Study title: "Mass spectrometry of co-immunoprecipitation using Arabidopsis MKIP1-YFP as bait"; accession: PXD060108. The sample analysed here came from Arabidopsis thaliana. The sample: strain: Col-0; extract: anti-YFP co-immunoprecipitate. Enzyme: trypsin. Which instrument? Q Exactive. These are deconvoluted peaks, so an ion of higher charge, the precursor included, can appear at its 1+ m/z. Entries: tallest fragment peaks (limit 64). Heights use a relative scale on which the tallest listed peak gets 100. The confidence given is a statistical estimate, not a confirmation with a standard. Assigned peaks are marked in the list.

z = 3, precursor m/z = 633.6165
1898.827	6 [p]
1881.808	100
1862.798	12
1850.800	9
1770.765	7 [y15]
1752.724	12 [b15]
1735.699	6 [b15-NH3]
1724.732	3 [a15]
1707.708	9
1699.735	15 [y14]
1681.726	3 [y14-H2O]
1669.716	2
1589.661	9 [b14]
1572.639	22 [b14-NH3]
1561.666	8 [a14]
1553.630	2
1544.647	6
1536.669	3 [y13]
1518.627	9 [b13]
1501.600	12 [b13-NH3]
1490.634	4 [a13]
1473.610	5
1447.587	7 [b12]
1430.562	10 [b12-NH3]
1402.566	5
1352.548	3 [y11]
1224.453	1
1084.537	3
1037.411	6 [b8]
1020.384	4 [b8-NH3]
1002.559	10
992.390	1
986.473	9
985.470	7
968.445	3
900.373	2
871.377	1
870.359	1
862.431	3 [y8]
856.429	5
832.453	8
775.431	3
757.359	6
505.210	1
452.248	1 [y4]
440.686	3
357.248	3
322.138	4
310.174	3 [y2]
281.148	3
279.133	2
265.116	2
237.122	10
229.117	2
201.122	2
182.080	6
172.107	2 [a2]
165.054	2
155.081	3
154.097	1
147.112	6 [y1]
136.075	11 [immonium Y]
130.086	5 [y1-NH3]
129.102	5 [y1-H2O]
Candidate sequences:
1. QAYAIHWEPSPEAAYK with a calcium ion in place of two protons (+37.947 Da) (unlocalised)	90%